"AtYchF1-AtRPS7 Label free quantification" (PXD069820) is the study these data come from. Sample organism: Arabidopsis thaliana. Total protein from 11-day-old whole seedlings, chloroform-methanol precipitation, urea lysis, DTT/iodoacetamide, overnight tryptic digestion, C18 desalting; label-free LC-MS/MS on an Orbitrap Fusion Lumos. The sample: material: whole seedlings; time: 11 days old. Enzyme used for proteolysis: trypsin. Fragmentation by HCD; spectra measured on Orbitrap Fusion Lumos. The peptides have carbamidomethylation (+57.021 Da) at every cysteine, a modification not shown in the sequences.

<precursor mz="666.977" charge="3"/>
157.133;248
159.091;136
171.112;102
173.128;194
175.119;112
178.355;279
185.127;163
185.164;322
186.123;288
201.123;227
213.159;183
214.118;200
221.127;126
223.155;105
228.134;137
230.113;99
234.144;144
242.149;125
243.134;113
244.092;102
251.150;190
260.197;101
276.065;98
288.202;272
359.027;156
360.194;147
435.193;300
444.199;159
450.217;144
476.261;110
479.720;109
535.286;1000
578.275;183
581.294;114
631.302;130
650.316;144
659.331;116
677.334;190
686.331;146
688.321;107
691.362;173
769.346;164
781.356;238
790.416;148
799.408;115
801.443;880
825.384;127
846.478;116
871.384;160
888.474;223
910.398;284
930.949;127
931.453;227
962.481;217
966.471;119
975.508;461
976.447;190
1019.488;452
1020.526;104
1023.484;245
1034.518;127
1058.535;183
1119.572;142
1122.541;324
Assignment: CKPTDTTTALEMDPGSFK (prob. 90%)
Modified residues: only the fixed ones | Explained intensity: 18% | Bonds covered: 5 of 17 | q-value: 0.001 | Stretches of unproven order: C1-A9, P14-K18
Matched peaks: b8-H2O²⁺ at 444.199, b9-H2O²⁺ at 479.720, y5 at 535.286, y6 at 650.316, y7 at 781.356, y8 at 910.398, b9 at 976.447, y9 at 1023.484